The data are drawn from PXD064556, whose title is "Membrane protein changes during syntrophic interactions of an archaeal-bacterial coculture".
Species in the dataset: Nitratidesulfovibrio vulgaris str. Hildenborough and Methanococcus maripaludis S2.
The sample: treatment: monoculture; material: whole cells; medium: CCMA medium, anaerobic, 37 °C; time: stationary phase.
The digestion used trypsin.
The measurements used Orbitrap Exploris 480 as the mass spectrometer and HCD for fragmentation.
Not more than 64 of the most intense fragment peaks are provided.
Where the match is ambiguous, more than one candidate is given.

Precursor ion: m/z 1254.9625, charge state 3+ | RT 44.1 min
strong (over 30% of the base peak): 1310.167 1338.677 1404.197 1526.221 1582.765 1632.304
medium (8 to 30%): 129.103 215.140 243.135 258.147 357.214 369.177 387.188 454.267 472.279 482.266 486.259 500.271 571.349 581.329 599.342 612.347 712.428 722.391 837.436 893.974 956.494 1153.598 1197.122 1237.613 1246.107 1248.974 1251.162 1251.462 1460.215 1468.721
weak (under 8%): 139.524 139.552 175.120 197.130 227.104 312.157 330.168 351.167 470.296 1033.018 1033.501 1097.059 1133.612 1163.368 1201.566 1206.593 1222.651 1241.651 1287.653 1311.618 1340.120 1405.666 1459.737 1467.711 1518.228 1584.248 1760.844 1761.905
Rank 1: EISGIVLDEMGPESLQYDITEGYPPLRQQISER 50% or EISGLVLDEMGPESLQYDITEGYPPLRQQISER 50%
These differ only by I and L, which have the same mass.
Annotation, taking the likeliest candidate:
ion	m/z
y1	175.120
a2	215.140
PE internal	227.104
b2	243.135
ISG internal	258.147
b3-H2O	312.157
b3	330.168
SGIV internal	357.214
b4-H2O	369.177
b4	387.188
a5	472.279
b5-H2O	482.266
y4-H2O	486.259
b5	500.271
a6	571.349
b6-H2O	581.329
b6	599.342
y10++	612.347
b7	712.428
y12++	722.391
y14++	837.436
y15++	893.974
b9	956.494
y17++	1033.018
y18++	1097.059
y19++	1153.598
y20++	1197.122
p-H2O+++	1248.974
y22++	1310.167
y23++	1338.677
y24++	1404.197
y25-NH3++	1460.215
y25++	1468.721
y26++	1526.221
y27++	1582.765
y28++	1632.304
y31++	1760.844